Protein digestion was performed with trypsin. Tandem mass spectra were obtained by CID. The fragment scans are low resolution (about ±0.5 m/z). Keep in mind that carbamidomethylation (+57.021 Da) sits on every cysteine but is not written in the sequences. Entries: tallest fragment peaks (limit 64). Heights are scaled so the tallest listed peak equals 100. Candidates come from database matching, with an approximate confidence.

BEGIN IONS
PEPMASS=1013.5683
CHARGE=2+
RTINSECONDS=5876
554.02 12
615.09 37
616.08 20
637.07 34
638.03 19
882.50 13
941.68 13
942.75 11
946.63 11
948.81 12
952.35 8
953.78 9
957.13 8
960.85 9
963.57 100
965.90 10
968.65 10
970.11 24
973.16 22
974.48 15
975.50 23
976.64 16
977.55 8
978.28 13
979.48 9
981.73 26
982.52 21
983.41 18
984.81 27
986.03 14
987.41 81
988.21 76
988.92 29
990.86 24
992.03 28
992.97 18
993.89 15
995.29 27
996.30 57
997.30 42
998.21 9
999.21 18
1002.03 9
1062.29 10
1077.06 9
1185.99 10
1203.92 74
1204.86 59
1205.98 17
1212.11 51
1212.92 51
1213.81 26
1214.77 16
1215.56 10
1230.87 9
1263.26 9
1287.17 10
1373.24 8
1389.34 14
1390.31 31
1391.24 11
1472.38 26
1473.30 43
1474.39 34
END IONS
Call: YVYQPIEALYLLVVTNK
ID confidence: toss-up, 50%
Other contenders: APKGTVAGLVVGELELCRR as its M+1 isotope - long shot, 5%
More than one sequence is compatible with the scan.
Precursor neutral mass: 2025.122 Da
Peak annotations for the first candidate:
882.50: y15^2+